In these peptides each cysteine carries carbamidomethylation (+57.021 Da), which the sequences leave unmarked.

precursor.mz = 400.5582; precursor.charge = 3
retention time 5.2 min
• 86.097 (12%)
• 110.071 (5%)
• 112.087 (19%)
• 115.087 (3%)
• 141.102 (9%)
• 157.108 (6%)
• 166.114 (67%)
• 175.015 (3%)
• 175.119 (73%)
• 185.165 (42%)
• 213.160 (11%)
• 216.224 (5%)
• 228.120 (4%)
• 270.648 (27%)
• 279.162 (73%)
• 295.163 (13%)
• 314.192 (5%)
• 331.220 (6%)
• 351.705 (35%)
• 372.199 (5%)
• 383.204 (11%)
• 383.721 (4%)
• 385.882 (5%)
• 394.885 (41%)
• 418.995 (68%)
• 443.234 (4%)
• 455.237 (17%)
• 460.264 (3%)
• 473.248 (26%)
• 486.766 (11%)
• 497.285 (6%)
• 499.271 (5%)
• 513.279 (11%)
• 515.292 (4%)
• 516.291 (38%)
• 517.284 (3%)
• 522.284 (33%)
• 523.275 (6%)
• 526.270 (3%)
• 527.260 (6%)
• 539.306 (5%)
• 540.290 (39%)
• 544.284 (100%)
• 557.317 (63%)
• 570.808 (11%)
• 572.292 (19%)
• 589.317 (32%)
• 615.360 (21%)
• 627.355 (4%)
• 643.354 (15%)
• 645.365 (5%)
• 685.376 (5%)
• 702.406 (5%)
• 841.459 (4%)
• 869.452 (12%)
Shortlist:
  RATGSAVPERR	99%
Monoisotopic mass: 1198.6531 Da
Organism: Frankia alni
Neutral mass: 1198.653 Da
Residues the ladder does not order: T3-S5
Fragment matches: immonium R-NH3 = 112.087 | y1-H2O = 157.108 | y2++ = 166.114 | y1 = 175.119 | b5-H2O++ = 228.120 | y4-NH3++ = 270.648 | y4++ = 279.162 | y2-NH3 = 314.192 | y2 = 331.220 | internal PER = 383.204 | prec-NH3+++ = 394.885 | y3-NH3 = 443.234 | b5-H2O = 455.237 | y3 = 460.264 | b5 = 473.248 | y9++ = 486.766 | b10++ = 513.279 | a6 = 516.291 | y10++ = 522.284 | b6-H2O = 526.270 | b6-NH3 = 527.260 | y4-H2O = 539.306 | y4-NH3 = 540.290 | b6 = 544.284 | y4 = 557.317 | a7 = 615.360 | b7 = 643.354 | a9 = 841.459 | b9 = 869.452

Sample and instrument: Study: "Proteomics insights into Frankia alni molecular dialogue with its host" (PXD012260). organism=Frankia alni ACN14a. Proteomic profiling of the nitrogen-fixing actinobacterium Frankia alni ACN14a to define proteins involved in its molecular dialogue with its actinorhizal plant host. Conditions of this sample: strain: ACN14a. The digestion used trypsin. These spectra were measured on Q Exactive.